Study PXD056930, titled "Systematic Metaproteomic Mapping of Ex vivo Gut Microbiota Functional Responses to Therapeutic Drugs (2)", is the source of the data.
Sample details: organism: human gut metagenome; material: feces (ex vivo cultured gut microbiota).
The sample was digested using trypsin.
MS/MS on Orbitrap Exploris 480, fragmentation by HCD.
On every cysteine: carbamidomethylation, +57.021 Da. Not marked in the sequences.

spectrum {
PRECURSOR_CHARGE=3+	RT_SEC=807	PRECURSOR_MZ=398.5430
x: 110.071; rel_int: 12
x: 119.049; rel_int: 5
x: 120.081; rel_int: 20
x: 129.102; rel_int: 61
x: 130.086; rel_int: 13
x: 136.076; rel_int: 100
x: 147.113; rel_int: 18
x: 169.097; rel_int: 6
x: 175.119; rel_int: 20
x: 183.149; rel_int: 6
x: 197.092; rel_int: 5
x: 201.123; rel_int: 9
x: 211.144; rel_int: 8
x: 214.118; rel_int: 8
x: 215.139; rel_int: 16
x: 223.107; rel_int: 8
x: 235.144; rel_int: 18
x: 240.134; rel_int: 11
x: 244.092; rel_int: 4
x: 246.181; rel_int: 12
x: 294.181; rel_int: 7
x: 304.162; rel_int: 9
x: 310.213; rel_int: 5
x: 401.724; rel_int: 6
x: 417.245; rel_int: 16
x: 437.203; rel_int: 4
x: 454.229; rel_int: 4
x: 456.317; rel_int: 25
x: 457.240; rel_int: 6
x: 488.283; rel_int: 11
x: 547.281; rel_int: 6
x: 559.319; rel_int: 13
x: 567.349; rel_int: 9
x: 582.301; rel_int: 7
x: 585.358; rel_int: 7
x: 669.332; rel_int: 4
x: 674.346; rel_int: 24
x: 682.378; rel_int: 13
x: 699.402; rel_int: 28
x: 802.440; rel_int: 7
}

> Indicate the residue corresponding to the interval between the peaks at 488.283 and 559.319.
Taking the difference yields 71.036, in agreement with alanine (A), residue mass 71.037.

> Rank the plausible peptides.
1. YVEKDAALER: confident, 99%

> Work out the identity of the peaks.
136.08 immonium Y
175.12 y1
235.14 a2
304.16 y2
401.72 y7²⁺
417.25 y3
457.24 y8-H2O²⁺
488.28 y4
559.32 y5
674.35 y6
802.44 y7

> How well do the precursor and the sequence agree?
Expected m/z 398.5435; deviation -1.4 ppm.

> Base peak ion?
At m/z 136.076: immonium Y, corresponding to the immonium ion of tyrosine.

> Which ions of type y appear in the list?
y1, y2, y3, y4, y5, y6 and y7.